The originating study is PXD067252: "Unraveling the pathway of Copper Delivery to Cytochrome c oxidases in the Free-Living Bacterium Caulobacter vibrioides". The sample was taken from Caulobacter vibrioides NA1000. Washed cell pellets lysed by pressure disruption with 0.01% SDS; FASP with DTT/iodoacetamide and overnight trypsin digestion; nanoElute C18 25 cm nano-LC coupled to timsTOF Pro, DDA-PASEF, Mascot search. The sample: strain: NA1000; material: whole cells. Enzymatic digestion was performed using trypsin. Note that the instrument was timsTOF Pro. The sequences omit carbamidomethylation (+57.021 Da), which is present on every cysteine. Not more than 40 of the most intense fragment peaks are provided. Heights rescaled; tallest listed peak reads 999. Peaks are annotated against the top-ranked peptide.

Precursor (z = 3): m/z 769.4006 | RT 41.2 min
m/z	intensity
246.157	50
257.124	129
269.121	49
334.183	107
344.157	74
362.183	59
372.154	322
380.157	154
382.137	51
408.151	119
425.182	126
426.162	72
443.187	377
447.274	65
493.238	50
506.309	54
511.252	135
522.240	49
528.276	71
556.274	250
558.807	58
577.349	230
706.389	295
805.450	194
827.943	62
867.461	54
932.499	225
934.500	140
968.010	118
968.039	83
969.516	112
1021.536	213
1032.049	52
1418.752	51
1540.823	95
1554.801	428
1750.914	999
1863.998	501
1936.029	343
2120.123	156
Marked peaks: 246.16 is y2 +AR; 506.31 is y4 +FL; 577.35 is y5 +A; 706.39 is y6 +E; 805.45 is y7 +V; 934.50 is y8 +E; 1021.54 is y9 +S; 1554.80 is y14; 1750.91 is y16 +PV; 1864.00 is y17 +I; 932.50 is y17^2; 968.01 is y18^2 +A; 1032.05 is y19^2 +Q; 2120.12 is y20 +G; 372.15 is b4; 443.19 is b5 +A; 556.27 is b6 +I; 867.46 is y16-NH3^2; 425.18 is b5-H2O; 426.16 is b5-NH3; 344.16 is a4; 528.28 is a6; 257.12 is internal-GQA; 447.27 is internal-IPVH
Best hit: ADGQAIPVHPVAESEVEAFLAR
Confidence: secure
Modifications: none; Bonds covered: 13 of 21; Protein match: Leucyl aminopeptidase (CCNA_03032, A0A0H3CDR6); Position in protein: 12-33; Measured neutral mass: 2305.180 Da; Residues the ladder does not order: A1-D2, P7-V8, H9-E13, F19-L20, A21-R22